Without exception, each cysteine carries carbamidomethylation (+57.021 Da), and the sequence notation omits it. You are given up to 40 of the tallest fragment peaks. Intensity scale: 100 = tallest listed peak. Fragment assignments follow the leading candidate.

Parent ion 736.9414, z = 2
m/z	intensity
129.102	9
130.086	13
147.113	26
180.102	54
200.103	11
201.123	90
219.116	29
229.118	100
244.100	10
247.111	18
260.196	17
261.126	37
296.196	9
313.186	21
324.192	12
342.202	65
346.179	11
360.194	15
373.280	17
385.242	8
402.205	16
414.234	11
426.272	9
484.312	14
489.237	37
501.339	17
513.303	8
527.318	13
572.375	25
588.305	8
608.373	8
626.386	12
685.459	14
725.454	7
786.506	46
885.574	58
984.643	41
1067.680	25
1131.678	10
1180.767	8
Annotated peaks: 147.113 y1; 260.196 y2; 373.280 y3; 501.339 y4; 572.375 y5; 685.459 y6; 786.506 y7; 885.574 y8; 984.643 y9; 1131.678 y10; 229.118 b2; 342.202 b3; 489.237 b4; 588.305 b5; 129.102 y1-H2O; 130.086 y1-NH3; 484.312 y4-NH3; 385.242 y7-NH3++; 1067.680 y10-CH4SO; 1180.767 y11-CH4SO; 324.192 b3-H2O; 201.123 a2; 200.103 internal AQ; 219.116 internal M[Oxidation]V-CO; 247.111 internal M[Oxidation]V; 261.126 internal LM[Oxidation]; 313.186 internal LAQ; 346.179 internal M[Oxidation]VV; 360.194 internal LM[Oxidation]V; 414.234 internal TLAQ; 426.272 internal LAQL
Candidate: DLLM[Oxidation]VVTLAQLIK (99%)
Chemical formula: C67H121N15O19S; Monoisotopic mass: 1471.8684 Da; Mass error: -0.1 ppm; Matched intensity: 86%; Backbone bonds with an ion: 11 of 12; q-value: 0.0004

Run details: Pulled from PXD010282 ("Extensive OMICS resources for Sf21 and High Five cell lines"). The study's record names Spodoptera frugiperda and Trichoplusia ni. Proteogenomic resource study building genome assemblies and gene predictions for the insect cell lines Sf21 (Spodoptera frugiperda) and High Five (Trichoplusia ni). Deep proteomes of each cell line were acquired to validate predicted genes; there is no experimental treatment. Experimental condition: strain: Sf21; material: cells; extract: tryptic peptides, high pH reversed-phase prefractionated; method: MaxQuant Andromeda peak list, HCD FTMS. The peptides come from proteins digested with trypsin. Note that fragments of known charge are reported as if singly charged.